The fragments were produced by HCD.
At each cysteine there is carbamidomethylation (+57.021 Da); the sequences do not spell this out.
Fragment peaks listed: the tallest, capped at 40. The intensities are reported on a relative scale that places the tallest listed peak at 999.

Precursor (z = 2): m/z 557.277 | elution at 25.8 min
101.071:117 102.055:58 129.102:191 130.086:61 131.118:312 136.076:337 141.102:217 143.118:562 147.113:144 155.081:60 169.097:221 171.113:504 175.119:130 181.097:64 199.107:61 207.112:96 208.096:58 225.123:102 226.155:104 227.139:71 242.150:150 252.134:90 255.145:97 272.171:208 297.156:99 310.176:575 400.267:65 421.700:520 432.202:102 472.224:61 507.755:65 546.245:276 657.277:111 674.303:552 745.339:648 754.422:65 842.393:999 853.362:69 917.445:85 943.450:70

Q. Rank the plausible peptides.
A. GLTPAQNCPR (0.99)

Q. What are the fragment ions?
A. 101.071 [imm(Q)] | 141.102 [internal-PA-CO] | 143.118 [a2] | 169.097 [internal-PA] | 171.113 [b2] | 175.119 [y1] | 181.097 [internal-TP-H2O] | 199.107 [internal-TP] | 255.145 [y2-NH3] | 272.171 [y2] | 297.156 [internal-PAQ] | 421.700 [y7(2+)] | 432.202 [y3] | 472.224 [y8(2+)] | 546.245 [y4] | 657.277 [y5-NH3] | 674.303 [y5] | 745.339 [y6]

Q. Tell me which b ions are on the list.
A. b2.